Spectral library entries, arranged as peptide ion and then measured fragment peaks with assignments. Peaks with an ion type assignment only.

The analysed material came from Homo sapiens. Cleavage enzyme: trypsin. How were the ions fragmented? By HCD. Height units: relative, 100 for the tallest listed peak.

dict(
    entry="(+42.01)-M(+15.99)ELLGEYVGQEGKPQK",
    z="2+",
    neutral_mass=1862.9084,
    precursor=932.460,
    peaks=[
    (129.102, 9, "y1-H2O+"),
    (130.086, 4, "y1-NH3+"),
    (136.076, 8, "imm(Y)"),
    (147.113, 8, "y1+"),
    (190.053, 64, "b1+"),
    (215.139, 9, "EL-CO internal"),
    (226.119, 14, "PQ internal"),
    (243.134, 5, "EL internal"),
    (255.097, 13, "b2-CH4SO+"),
    (258.145, 4, "y2-NH3+"),
    (315.166, 5, "EGK internal"),
    (319.095, 100, "b2+"),
    (368.182, 15, "b3-CH4SO+"),
    (372.224, 52, "y3+"),
    (404.185, 25, "a3+"),
    (413.237, 4, "ELLG internal"),
    (414.170, 6, "b3-H2O+"),
    (432.180, 95, "b3+"),
    (481.265, 6, "b4-CH4SO+"),
    (500.317, 6, "y4+"),
    (545.264, 32, "b4+"),
    (557.341, 13, "y5+"),
    (602.283, 16, "b5+"),
    (660.331, 10, "y12++"),
    (686.381, 9, "y6+"),
    (716.877, 7, "y13++"),
    (731.331, 13, "b6+"),
    (773.424, 9, "y14++"),
    (814.436, 4, "y7+"),
    (837.933, 6, "y15++"),
    (838.436, 7, "y15++ isotope"),
    (871.463, 44, "y8+"),
    (894.384, 5, "b7+"),
    (900.463, 34, "precursor-CH4SO++"),
    (923.461, 7, "precursor-H2O++"),
    (923.947, 8, "precursor-NH3++"),
    (970.528, 18, "y9+"),
    (1133.594, 23, "y10+"),
    (1262.638, 8, "y11+"),
    (1319.660, 42, "y12+"),
    (1432.742, 14, "y13+")
]
)
Confidence in the match: 99%

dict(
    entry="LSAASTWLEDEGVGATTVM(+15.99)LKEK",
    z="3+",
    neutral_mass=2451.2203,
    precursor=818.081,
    peaks=[
    (102.055, 10, "imm(E)"),
    (115.087, 9, "AA-CO internal"),
    (129.102, 58, "y1-H2O+"),
    (130.086, 13, "y1-NH3+"),
    (131.082, 15, "SA-CO internal"),
    (143.082, 12, "AA internal"),
    (147.113, 13, "y1+"),
    (159.076, 31, "SA internal"),
    (159.091, 60, "imm(W)"),
    (173.128, 49, "a2+"),
    (183.113, 91, "b2-H2O+"),
    (187.071, 14, "EG internal"),
    (201.123, 43, "b2+"),
    (212.103, 11, "SAA-H2O internal"),
    (215.139, 12, "LE-CO internal"),
    (230.113, 27, "SAA internal"),
    (243.133, 15, "LE internal"),
    (245.076, 19, "ED internal"),
    (254.149, 100, "b3-H2O+"),
    (258.145, 18, "y2-H2O+"),
    (260.141, 13, "TW-CO internal"),
    (272.159, 10, "b3+"),
    (272.176, 14, "WL-CO internal"),
    (276.154, 15, "y2+"),
    (288.135, 24, "TW internal"),
    (300.171, 15, "WL internal"),
    (302.098, 18, "DEG internal"),
    (315.203, 13, "a4+"),
    (343.200, 12, "b4+"),
    (357.153, 21, "STW-H2O internal"),
    (375.165, 10, "STW internal"),
    (404.251, 19, "y3+"),
    (517.334, 19, "y4+"),
    (600.372, 24, "y5-CH4SO+"),
    (664.372, 23, "y5+"),
    (763.437, 12, "y6+"),
    (800.491, 12, "y7-CH4SO+"),
    (864.486, 17, "y7+"),
    (901.540, 20, "y8-CH4SO+"),
    (965.533, 21, "y8+"),
    (1029.595, 49, "y10-CH4SO+"),
    (1036.568, 13, "y9+"),
    (1093.591, 52, "y10+"),
    (1185.688, 13, "y12-CH4SO+")
]
)
Confidence in the match: 99%

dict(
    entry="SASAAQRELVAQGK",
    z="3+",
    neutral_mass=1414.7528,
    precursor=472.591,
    peaks=[
    (101.070, 6, "imm(Q)"),
    (129.102, 15, "y1-H2O+"),
    (130.086, 8, "y1-NH3+"),
    (131.081, 77, "a2+"),
    (141.066, 2, "b2-H2O+"),
    (147.112, 17, "y1+"),
    (159.076, 47, "b2+"),
    (186.122, 4, "y2-H2O+"),
    (204.134, 19, "y2+"),
    (228.098, 4, "b3-H2O+"),
    (246.108, 6, "b3+"),
    (315.167, 7, "y3-NH3+"),
    (332.193, 8, "y3+"),
    (388.179, 2, "b5+"),
    (403.227, 14, "y4+"),
    (498.267, 2, "b10-H2O++"),
    (514.801, 8, "y9++"),
    (541.807, 3, "y10-NH3++"),
    (550.313, 25, "y10++"),
    (585.831, 25, "y11++"),
    (620.836, 10, "y12-NH3++"),
    (629.347, 100, "y12++"),
    (664.867, 22, "y13++")
]
)
Confidence in the match: 99%

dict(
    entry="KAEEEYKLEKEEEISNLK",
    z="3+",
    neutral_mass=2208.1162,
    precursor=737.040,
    peaks=[
    (102.055, 9, "imm(E)"),
    (129.102, 100, "y1-H2O+"),
    (130.087, 14, "y1-NH3+"),
    (136.076, 13, "imm(Y)"),
    (147.113, 22, "y1+"),
    (200.138, 4, "b2+"),
    (260.197, 5, "y2+"),
    (374.238, 4, "y3+"),
    (459.172, 3, "AEEE internal"),
    (461.270, 11, "y4+"),
    (574.353, 4, "y5+"),
    (750.326, 3, "b6+"),
    (832.440, 8, "y7+"),
    (878.419, 3, "b7+"),
    (961.472, 10, "y8+"),
    (1005.504, 3, "y16++"),
    (1089.562, 4, "y9+"),
    (1120.537, 3, "b9+")
]
)
Confidence in the match: 90%